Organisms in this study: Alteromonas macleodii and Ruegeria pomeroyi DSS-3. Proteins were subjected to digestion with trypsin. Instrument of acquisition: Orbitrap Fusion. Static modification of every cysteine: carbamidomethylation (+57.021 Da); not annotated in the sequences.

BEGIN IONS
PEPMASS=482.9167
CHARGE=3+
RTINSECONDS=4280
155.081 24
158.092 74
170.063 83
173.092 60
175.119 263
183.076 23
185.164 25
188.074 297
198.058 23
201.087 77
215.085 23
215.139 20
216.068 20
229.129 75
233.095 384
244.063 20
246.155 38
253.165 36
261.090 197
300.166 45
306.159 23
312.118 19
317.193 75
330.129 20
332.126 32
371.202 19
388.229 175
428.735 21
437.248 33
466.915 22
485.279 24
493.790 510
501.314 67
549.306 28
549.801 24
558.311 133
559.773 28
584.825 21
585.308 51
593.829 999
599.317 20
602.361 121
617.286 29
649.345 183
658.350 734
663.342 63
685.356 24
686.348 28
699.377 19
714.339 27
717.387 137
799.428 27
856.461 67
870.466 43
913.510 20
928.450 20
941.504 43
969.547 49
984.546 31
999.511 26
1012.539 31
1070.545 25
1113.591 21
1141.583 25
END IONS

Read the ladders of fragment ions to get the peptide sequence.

The precursor at m/z 482.9167, charge 3+, has a neutral mass of 1445.728 Da.

y fragments, read from the C-terminus, starting with one water and one proton (19.018):
y1 175.119: +156.101 = R
y2 246.155: +71.036 = A
y3 317.193: +71.038 = A
y4 388.229: +71.036 = A
y5 501.314: +113.085 = L/I
y6 602.361: +101.047 = T
y7 717.387: +115.026 = D
Taking the last y ion from MH+ leaves 729.35 = an unread stretch

b ladder, read from the N-terminal end, beginning with a proton (1.007):
b2 261.090: +260.083 = perhaps E + M (order unknown)
b3 332.126: +71.036 = A

Joining the ladders at b 332.126 and y 717.387: 398.23 = an unread stretch

So far the sequence reads <260.083>A<398.23>DTLAAAR, with masses in place of the unread parts. L stands for leucine or isoleucine, which have the same mass.

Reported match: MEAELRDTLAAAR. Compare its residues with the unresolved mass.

260.083 = ME (calculated 260.083)
398.23 = ELR (calculated 398.228)
Whole peptide: calculated 1445.730 Da, measured 1445.728.

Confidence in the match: confident
Peak annotations:
158.092,y1-NH3
173.092,internal EA-CO
175.119,y1
183.076,internal EA-H2O
201.087,internal EA
215.139,internal TL
229.129,y2-NH3
233.095,a2
246.155,y2
261.090,b2
300.166,y3-NH3
312.118,internal EAE-H2O
317.193,y3
330.129,internal EAE
332.126,b3
371.202,y4-NH3
388.229,y4
428.735,y8-NH3²⁺
437.248,y8²⁺
485.279,y9-NH3²⁺
493.790,y9²⁺
501.314,y5
549.306,y10-H2O²⁺
549.801,y10-NH3²⁺
558.311,y10²⁺
584.825,y11-H2O²⁺
593.829,y11²⁺
602.361,y6
649.345,y12-H2O²⁺
658.350,y12²⁺
699.377,y7-H2O
717.387,y7
856.461,y8-NH3
969.547,y9-NH3